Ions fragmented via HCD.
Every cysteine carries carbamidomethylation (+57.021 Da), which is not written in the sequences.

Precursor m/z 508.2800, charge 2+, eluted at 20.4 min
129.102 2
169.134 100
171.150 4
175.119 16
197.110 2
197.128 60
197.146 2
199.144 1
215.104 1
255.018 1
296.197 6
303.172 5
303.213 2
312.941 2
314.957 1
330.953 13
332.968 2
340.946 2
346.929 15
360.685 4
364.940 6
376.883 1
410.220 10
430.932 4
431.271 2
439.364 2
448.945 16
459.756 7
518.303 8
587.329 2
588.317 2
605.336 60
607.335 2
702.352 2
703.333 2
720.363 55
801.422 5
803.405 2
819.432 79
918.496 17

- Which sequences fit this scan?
  PVVDSSQKR
Match probability: 99%

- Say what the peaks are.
  169.134 = a2 | 819.432 = y7 | 197.128 = b2 | 605.336 = y5 | 720.363 = y6 | 918.496 = y8 | 175.119 = y1 | 410.220 = y7++ | 518.303 = y4 | 459.756 = y8++ | 296.197 = b3 | 303.172 = y5++ | 801.422 = y7-H2O | 171.150 = int(VV-CO) | 360.685 = y6++ | 431.271 = y3 | 702.352 = y6-H2O | 587.329 = y5-H2O | 703.333 = y6-NH3 | 303.213 = y2 | 199.144 = int(VV) | 215.104 = int(VD)

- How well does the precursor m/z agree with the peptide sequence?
  theoretical_mz=508.2802; error=-0.4 ppm.

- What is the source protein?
  Cytosolic acyl coenzyme A thioester hydrolase (ACOT7, O00154), residues 314 to 322.

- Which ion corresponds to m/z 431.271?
  At m/z 431.271: y3, corresponding to the last 3 residues (QKR), charge 1+.